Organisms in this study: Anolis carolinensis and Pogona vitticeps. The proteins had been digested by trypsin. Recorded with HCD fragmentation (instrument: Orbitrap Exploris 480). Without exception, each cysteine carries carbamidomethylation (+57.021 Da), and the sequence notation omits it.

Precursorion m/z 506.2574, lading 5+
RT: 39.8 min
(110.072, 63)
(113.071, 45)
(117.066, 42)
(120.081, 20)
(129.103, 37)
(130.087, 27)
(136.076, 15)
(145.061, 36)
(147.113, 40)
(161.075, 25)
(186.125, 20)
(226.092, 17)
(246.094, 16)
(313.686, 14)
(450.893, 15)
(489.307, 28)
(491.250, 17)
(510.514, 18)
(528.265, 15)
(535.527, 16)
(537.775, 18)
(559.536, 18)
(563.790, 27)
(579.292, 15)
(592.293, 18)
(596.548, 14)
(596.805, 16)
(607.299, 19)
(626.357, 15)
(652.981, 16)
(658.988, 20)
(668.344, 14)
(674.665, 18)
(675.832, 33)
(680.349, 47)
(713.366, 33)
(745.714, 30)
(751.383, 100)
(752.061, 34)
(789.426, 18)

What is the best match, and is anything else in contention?
SGMNVARLNFSHGTHEYHAGTIK [probable]

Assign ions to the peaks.
751.383: y20³⁺; 110.072: imm. H; 680.349: y18³⁺; 117.066: a2; 147.113: y1; 129.103: y1-H2O; 145.061: b2; 713.366: y19³⁺; 675.832: y12²⁺; 489.307: y5; 130.087: y1-NH3; 120.081: imm. F; 607.299: y11²⁺; 789.426: y7; 450.893: y12³⁺; 136.076: imm. Y; 528.265: y9²⁺; 626.357: y6; 313.686: y6²⁺

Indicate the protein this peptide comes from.
Pyruvate kinase (PKM, R4GAH2, Anolis carolinensis), residues 63 to 85; the same sequence is also encoded elsewhere (other genes: 1).

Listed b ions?
b2.

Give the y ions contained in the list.
y1, y5, y6, y7, y9, y11, y12, y18, y19 and y20.

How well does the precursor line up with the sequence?
Theoretical m/z = 506.2510, thus error = +12.6 ppm.